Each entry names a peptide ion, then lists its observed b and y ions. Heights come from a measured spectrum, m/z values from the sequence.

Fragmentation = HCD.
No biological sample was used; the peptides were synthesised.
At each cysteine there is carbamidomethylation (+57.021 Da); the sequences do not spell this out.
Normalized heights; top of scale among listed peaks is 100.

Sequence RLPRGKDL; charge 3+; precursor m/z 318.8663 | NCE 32
    132.102/25 = y1
    247.129/4 = y2
    262.177/40 = b4(2+)
    270.192/51 = b2
    290.688/29 = b5(2+)
    354.735/100 = b6(2+)
    367.245/8 = b3
    412.248/55 = b7(2+)
    580.368/14 = b5
    685.399/20 = y6

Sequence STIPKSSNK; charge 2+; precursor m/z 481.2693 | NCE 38
    147.113/21 = y1
    189.087/29 = b2
    261.156/27 = y2
    330.687/18 = y6(2+)
    348.188/11 = y3
    387.229/3 = y7(2+)
    435.220/40 = y4
    563.315/15 = y5
    660.367/100 = y6
    773.452/7 = y7

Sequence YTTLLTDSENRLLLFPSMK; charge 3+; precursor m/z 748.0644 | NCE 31
    147.113/22 = y1
    265.118/23 = b2
    278.153/11 = y2
    366.166/6 = b3
    462.238/60 = y4
    609.307/19 = y5
    609.855/5 = y10(2+)
    717.892/28 = y12(2+)
    722.391/13 = y6
    775.406/21 = y13(2+)
    825.930/100 = y14(2+)
    882.472/96 = y15(2+)
    939.014/33 = y16(2+)
    939.504/34 = b16(2+)
    989.538/81 = y17(2+)
    1040.061/23 = y18(2+)

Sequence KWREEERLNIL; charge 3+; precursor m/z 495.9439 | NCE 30
    132.102/39 = y1
    245.186/6 = y2
    365.188/1 = b5(2+)
    507.759/4 = b7(2+)
    564.301/2 = b8(2+)
    586.325/7 = y9(2+)
    600.325/4 = b4
    621.323/100 = b9(2+)
    677.865/41 = b10(2+)
    679.365/98 = y10(2+)
    757.457/1 = y6

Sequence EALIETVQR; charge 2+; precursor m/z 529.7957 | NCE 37
    175.119/17 = y1
    201.087/44 = b2
    303.178/7 = y2
    314.171/12 = b3
    402.246/8 = y3
    503.294/44 = y4
    632.336/100 = y5
    745.420/54 = y6
    858.504/18 = y7
    929.541/2 = y8